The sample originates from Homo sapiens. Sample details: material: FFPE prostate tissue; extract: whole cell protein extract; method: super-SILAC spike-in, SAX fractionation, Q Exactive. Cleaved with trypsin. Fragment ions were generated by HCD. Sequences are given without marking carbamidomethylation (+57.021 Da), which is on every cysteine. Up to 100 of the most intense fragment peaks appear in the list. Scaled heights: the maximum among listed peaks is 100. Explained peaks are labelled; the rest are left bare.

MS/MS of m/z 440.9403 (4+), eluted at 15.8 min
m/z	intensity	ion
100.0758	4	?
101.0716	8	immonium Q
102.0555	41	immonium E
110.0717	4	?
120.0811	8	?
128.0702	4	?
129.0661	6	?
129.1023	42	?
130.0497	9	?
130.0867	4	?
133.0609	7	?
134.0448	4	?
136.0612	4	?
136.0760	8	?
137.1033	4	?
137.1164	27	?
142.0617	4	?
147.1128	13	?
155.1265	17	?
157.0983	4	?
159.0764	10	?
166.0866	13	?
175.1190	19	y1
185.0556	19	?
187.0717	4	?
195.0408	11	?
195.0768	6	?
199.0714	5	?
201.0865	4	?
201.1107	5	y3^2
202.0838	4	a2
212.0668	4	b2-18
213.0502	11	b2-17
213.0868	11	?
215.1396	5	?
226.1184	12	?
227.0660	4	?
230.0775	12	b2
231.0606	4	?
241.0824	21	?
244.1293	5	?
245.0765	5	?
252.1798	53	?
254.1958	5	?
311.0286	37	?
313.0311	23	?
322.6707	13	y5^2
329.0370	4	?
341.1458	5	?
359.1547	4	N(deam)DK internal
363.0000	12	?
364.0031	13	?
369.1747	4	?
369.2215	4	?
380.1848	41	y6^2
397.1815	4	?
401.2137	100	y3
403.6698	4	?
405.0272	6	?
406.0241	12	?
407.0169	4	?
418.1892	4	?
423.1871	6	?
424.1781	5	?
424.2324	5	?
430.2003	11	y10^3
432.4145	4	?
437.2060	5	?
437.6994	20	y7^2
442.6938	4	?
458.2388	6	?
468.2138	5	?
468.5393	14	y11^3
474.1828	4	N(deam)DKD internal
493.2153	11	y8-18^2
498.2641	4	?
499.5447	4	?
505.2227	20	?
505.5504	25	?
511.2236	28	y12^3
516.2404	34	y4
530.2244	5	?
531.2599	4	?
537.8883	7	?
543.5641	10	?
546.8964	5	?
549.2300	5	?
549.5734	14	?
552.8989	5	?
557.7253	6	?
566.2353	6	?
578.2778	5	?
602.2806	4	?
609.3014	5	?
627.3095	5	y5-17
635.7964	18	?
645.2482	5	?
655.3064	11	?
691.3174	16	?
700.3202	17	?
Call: DNQDREEN(deam)DKDPER
Est. probability: 70%
Also possible: DNQ(deam)DREENDKDPER (15%); DN(deam)QDREENDKDPER (5%)
Protein's organism: Homo sapiens